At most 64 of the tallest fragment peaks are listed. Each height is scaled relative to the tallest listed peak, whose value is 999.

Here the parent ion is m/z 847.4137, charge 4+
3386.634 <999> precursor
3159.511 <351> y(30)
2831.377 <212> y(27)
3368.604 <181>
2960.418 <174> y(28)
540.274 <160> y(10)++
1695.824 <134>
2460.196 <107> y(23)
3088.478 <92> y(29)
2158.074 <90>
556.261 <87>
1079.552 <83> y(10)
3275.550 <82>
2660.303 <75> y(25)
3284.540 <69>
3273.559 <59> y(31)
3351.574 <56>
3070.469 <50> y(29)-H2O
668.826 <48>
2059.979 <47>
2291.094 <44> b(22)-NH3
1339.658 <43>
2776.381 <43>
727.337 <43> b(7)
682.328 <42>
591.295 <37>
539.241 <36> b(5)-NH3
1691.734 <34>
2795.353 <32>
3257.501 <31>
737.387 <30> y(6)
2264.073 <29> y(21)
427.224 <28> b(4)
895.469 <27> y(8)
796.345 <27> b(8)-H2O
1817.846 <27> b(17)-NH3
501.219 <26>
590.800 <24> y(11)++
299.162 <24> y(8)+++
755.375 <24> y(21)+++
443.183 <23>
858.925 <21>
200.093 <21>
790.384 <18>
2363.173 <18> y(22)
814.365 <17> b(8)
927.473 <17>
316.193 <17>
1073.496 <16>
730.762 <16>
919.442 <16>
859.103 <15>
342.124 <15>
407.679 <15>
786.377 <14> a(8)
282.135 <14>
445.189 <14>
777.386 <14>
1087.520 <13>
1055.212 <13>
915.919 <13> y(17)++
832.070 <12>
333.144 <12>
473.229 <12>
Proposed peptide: INAQEGNSLPVSAFKDYVDGTTPSGTAAYEKR
Match probability: 0.90
Molecular formula: C147H228N40O52; Calculated mass: 3385.6426 Da; Matched intensity: 67%; Bonds covered: 15 of 31; Residues whose order the peaks leave open: G6-N7, S12-K15, D16-T21, P23-S24, G25-T26, A27-R32

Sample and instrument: Proteolysis: trypsin.